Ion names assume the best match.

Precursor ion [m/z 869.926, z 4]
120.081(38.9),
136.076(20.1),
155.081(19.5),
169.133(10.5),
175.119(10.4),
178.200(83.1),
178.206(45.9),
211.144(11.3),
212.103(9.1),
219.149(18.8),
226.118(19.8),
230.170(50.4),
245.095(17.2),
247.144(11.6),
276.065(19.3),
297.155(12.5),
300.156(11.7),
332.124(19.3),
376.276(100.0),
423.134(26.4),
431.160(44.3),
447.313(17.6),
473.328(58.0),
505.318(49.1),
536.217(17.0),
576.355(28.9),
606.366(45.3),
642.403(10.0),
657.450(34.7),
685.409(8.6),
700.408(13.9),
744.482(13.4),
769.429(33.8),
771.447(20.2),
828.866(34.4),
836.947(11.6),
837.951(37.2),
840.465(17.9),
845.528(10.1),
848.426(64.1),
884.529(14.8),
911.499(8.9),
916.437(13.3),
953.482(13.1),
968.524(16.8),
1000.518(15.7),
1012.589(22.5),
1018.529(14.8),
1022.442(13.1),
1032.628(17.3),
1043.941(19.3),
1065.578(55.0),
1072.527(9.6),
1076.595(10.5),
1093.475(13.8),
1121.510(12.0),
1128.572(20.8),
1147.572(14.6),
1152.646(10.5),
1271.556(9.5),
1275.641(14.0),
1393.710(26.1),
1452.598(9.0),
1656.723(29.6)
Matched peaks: Imm-F (120.081), Imm-Y (136.076), internal-GAP (226.118), tag ion (230.170), b2 (276.065), internal-PGAA (297.155), y1 (376.276), b3 (423.134), internal-PM(ox)AD (431.160), y2 (505.318), b4 (536.217), y3 (606.366), y4 (769.429), b15^2 (828.866), y5 (840.465), y6 (911.499), y7 (968.524), b19^2 (1043.941), y8 (1065.578), b20^2 (1093.475), b15 (1656.723)
Proposed peptides:
1. DC(cam)FIVYQGHHGDVGAPM(ox)ADVILPGAAYTEK(tmt)	fairly confident, 85%
Mods: carbamidomethylation on C2, oxidation on M17 and a TMT 6/10/11-plex tag on K30
Chemical formula: C152[13C]4H235N38[15N]O47S2
Bond coverage: 14 of 29
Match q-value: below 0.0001
Precursor neutral mass: 3475.675 Da
Order taken from the database: D1-C2, V5-A15, P16-D19

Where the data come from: Organism: Mus musculus. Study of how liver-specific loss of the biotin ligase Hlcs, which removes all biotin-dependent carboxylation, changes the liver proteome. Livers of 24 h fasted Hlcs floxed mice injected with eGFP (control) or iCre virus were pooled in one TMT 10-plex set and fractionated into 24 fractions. The sample: run type: fraction series; material: liver; genotype: Hlcs floxed; time: 24 h fasted; tmt mix: eGFP-injected control and iCre-injected Hlcs liver knockout; fraction: 14. Protease for the digest: trypsin. Which instrument and fragmentation? Orbitrap Fusion Lumos and HCD.